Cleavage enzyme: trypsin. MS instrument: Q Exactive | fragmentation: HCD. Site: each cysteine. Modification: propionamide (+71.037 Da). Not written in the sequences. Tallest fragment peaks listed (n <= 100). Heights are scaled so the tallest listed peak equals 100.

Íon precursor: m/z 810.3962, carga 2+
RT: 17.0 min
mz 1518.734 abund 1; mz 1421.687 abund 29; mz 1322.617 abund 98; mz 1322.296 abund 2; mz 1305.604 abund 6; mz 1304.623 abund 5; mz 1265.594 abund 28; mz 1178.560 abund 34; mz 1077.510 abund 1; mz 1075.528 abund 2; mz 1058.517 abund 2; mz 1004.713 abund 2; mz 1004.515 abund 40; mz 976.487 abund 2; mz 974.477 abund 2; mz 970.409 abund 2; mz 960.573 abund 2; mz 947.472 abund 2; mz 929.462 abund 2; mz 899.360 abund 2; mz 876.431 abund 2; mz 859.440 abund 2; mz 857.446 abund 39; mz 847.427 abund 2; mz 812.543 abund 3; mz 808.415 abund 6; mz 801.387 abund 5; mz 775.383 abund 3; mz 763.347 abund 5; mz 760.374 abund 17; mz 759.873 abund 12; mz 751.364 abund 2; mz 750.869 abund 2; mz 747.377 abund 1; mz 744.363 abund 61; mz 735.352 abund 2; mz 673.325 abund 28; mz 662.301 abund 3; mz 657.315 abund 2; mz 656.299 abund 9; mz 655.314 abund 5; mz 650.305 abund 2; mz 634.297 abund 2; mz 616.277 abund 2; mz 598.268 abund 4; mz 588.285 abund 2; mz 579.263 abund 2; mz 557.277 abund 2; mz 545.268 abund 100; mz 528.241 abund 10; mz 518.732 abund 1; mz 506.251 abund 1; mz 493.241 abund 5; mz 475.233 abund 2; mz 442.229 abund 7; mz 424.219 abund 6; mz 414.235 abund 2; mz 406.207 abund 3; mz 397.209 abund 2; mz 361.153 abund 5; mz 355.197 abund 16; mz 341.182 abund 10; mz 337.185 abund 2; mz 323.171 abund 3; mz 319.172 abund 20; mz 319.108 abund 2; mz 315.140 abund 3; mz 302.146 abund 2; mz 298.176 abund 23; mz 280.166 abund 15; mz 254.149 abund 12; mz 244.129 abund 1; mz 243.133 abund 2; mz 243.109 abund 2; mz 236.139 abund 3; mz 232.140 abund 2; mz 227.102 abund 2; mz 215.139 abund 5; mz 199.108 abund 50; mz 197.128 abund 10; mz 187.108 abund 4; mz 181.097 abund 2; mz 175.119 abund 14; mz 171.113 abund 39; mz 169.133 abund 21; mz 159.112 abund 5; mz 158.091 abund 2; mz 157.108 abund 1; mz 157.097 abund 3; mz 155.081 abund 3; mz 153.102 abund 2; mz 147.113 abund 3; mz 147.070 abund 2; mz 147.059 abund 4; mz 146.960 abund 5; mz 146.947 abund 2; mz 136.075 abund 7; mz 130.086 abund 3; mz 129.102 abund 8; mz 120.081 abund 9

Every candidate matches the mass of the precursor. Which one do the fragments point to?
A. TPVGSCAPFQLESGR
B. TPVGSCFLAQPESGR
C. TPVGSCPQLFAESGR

Option B, TPVGSCFLAQPESGR.

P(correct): 99%
Peak assignments: immonium F 120.081 | internal VG-CO 129.102 | internal VG 157.097 | y1-H2O 157.108 | y1-NH3 158.091 | internal PV-CO 169.133 | a2 171.113 | y1 175.119 | b2-H2O 181.097 | internal PV 197.128 | b2 199.108 | internal PE 227.102 | y2 232.140 | internal VGS 244.129 | internal PVG 254.149 | b3-H2O 280.166 | b3 298.176 | y3-NH3 302.146 | internal GSC 319.108 | y3 319.172 | b4-H2O 337.185 | internal PVGS 341.182 | b4 355.197 | a5 414.235 | b5-H2O 424.219 | b5 442.229 | y5-NH3 528.241 | y5 545.268 | a6 588.285 | b6-H2O 598.268 | b6 616.277 | y6-H2O 655.314 | y6-NH3 656.299 | internal PVGSCF 662.301 | y6 673.325 | a7 735.352 | y7 744.363 | y14-H2O^2+ 750.869 | y14-NH3^2+ 751.364 | y14^2+ 759.873 | y14^2+ isotope 760.374 | b7 763.347 | parent-H2O^2+ 801.387 | y8 857.446 | b8 876.431 | b9-H2O 929.462 | b9 947.472 | y9 1004.515 | b10 1075.528 | y10 1178.560 | y11 1265.594 | y12 1322.617 | y13 1421.687 | y14 1518.734